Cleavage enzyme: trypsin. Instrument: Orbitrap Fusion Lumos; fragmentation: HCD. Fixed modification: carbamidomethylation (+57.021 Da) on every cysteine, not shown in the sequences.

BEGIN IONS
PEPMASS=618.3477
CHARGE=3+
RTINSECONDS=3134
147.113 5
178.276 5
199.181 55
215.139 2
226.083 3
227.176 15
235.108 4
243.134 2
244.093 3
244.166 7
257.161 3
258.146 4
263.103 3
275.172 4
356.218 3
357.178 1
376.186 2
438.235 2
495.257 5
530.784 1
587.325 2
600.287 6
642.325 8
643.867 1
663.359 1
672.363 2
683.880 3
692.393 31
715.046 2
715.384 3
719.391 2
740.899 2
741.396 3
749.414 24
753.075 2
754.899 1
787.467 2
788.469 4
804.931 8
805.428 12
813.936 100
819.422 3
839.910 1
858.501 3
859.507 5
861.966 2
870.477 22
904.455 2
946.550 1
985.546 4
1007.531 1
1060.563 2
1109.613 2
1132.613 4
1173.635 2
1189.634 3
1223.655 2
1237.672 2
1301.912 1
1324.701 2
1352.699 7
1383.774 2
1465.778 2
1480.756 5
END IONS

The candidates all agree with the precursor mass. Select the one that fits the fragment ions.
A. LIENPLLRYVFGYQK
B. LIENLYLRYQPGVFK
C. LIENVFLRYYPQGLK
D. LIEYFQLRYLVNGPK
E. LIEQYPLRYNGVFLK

The answer is A, LIENPLLRYVFGYQK. Count of matched b and y ions: 19 for A, 9 for B, 8 for C, 9 for D and 6 for E.

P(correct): 99%
Fragment assignments:
y(1)	147.11
a(2)	199.18
internal IE-CO	215.14
internal EN-H2O	226.08
b(2)	227.18
internal IE	243.13
internal EN	244.09
y(2)-H2O	257.16
y(2)-NH3	258.15
y(2)	275.17
b(3)	356.22
internal IEN	357.18
y(3)	438.24
y(4)	495.26
y(8) 2+	530.78
y(9) 2+	587.33
y(5)	642.33
y(10) 2+	643.87
y(11)-NH3 2+	683.88
y(11) 2+	692.39
y(12)-NH3 2+	740.90
y(6)	741.40
y(12) 2+	749.41
y(13)-H2O 2+	804.93
y(13)-NH3 2+	805.43
y(13) 2+	813.94
y(14)-NH3 2+	861.97
y(14) 2+	870.48
y(7)	904.46
y(8)	1060.56
y(9)	1173.64
y(11)	1383.77